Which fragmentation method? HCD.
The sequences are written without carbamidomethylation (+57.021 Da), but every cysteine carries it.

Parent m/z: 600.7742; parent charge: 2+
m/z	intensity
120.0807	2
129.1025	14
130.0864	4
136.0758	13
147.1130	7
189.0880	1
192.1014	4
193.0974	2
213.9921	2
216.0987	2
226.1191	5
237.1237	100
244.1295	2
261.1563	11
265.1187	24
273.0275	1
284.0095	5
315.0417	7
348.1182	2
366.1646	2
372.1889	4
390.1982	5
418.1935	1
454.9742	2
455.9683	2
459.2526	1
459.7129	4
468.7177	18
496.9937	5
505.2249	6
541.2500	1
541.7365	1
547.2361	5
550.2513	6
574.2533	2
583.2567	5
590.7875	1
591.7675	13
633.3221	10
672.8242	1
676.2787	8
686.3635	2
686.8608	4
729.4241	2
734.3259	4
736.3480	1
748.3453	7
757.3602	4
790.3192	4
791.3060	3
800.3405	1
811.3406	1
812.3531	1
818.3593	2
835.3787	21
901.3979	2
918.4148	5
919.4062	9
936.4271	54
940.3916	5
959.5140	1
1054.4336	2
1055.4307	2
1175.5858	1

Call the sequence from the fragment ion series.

The precursor at m/z 600.7742, charge 2+, has a neutral mass of 1199.534 Da.

Reading from the C-terminal end, the y series starts at water plus a proton (19.018):
y1 147.1130: +128.0952 = K
y2 261.1563: +114.0433 = N
y3 390.1982: +129.0419 = E
y4 505.2249: +115.0267 = D
y5 633.3221: +128.0972 = K
y6 748.3453: +115.0232 = D
y7 835.3787: +87.0334 = S
y8 936.4271: +101.0484 = T
Interval from the last y ion to the full peptide (MH+): 264.11 = perhaps T + Y (order unknown)

b ions read from the N-terminal end; the starting point is a proton (1.007):
b2 265.1187: +264.1114 = perhaps T + Y (order unknown)
b3 366.1646: +101.0459 = T
b(n) 811.3406: +445.1760 = a gap that this step does not resolve
b(n) 940.3916: +129.0510 = E
b(n) 1054.4336: +114.0420 = N
MH+ less water exceeds the last b ion by 128.10, corresponding to K

Putting the steps together: [gap 264.1114]TSDKDENK. This is not a full sequence.

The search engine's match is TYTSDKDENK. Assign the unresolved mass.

TY weighs 264.111, for the gap of 264.1114.
Peptide mass: 1199.531 Da (calculated).

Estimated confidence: high, 99%
Annotated peaks: y1-H2O (129.1025); y1-NH3 (130.0864); immonium Y (136.0758); y1 (147.1130); int TS (189.0880); a2 (237.1237); y2-NH3 (244.1295); y2 (261.1563); b2 (265.1187); b3 (366.1646); y3-H2O (372.1889); y3 (390.1982); y7^2 (418.1935); y8-H2O^2 (459.7129); y8^2 (468.7177); y4 (505.2249); y9-NH3^2 (541.7365); y9^2 (550.2513); parent-H2O^2 (591.7675); y5 (633.3221); y6 (748.3453); b7 (811.3406); y7-NH3 (818.3593); y7 (835.3787); y8-H2O (918.4148); y8-NH3 (919.4062); y8 (936.4271); b8 (940.3916); b9 (1054.4336); b9 isotope (1055.4307)